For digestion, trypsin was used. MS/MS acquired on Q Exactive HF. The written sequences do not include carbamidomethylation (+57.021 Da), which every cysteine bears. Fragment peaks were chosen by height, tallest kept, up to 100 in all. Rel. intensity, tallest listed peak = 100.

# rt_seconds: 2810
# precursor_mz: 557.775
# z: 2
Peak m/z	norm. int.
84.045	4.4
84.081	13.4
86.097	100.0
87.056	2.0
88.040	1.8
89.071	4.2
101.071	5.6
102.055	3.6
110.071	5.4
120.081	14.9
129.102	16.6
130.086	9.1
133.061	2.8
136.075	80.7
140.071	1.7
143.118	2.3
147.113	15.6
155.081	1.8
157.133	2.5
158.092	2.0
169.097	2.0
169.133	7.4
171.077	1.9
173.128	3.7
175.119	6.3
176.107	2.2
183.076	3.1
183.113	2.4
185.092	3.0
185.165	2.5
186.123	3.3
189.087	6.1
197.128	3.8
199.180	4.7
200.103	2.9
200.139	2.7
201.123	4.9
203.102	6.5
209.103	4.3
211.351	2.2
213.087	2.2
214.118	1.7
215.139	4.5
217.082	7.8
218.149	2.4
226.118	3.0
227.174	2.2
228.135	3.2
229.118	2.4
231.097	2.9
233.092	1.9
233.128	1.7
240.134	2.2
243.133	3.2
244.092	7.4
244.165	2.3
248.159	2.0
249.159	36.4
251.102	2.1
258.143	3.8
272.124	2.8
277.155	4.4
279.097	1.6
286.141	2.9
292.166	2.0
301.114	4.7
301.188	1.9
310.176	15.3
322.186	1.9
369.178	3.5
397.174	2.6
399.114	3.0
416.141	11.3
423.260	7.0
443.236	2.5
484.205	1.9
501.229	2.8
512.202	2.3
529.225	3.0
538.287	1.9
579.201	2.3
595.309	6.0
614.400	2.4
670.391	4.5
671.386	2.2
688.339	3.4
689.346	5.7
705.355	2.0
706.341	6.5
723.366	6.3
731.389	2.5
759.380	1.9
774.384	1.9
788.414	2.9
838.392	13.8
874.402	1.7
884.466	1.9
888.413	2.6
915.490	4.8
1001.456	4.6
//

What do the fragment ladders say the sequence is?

A neutral mass of 1113.535 Da follows from the precursor at m/z 557.775 with charge 2+.

y series, read from the C-terminus, beginning at water plus a proton (19.018):
y1 147.113: +128.095 = K
y2 310.176: +163.063 = Y
y3 423.260: +113.084 = L/I
y4 538.287: +115.027 = D
y5 595.309: +57.022 = G
y6 723.366: +128.057 = Q
y7 838.392: +115.026 = D
y8 1001.456: +163.064 = Y
How far from the last y ion to MH+? 113.09 = L/I

The matching peptide is LYDQGDIYK; 1113.534 Da is its calculated mass. The masses do not tell L from I, so that choice is not read from the ladders.

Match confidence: high, 99%
What each peak is: Q-NH3 immonium 84.05, K-NH3 immonium 84.08, L/I immonium 86.10, D immonium 88.04, Q immonium 101.07, y1-H2O 129.10, y1-NH3 130.09, Y immonium 136.08, y1 147.11, int(DI-CO) 201.12, int(DI) 229.12, int(DQ) 244.09, a2 249.16, int(YD-CO) 251.10, b2 277.16, int(YD) 279.10, int(GDI) 286.14, y2-H2O 292.17, int(DQG) 301.11, y2 310.18, int(DQGD) 416.14, y3 423.26, y8(2+) 501.23, y4 538.29, y5 595.31, y6-H2O 705.36, y6-NH3 706.34, y6 723.37, y7 838.39, y8 1001.46